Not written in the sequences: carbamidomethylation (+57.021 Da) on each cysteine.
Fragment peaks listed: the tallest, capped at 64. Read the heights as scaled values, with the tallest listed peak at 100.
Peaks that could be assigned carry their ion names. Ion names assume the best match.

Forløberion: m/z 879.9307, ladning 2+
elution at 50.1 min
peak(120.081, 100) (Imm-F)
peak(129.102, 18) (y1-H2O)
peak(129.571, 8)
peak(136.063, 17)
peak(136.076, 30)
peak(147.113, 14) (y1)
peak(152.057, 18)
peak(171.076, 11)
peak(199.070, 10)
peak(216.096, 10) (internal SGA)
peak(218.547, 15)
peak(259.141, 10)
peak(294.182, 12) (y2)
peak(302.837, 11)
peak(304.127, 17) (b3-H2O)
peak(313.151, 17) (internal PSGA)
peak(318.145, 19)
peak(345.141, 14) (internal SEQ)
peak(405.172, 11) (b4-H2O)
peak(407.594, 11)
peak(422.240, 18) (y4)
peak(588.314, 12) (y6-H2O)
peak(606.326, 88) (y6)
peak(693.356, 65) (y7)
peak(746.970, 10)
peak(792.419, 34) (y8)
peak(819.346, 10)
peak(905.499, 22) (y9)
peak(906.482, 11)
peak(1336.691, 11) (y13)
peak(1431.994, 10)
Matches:
  SSFTSSEQLVSPSGAFK [confident, 99%]
Modified residues: none | Formula: C77H119N19O28 | Calculated mass: 1757.8472 Da | Error: -0.2 ppm | Share of listed intensity explained: 70% | Bonds covered: 8 of 16 | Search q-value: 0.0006 | Protein match: Bulb-type lectin domain-containing protein (PROFUN_00707, A0A2P6NU81) | Protein positions: 336-352 | Protein's organism: Planoprotostelium fungivorum | Precursor neutral mass: 1757.847 Da | Order taken from the database: S1-T4, S5-Q8, P12-S13, G14-A15

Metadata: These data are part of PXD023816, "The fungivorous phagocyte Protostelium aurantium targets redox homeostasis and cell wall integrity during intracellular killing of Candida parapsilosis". Species listed for the study: Lodderomyces parapsilosis and Planoprotostelium fungivorum. Digestion of the proteins employed trypsin. Tandem mass spectra were obtained on Q Exactive HF.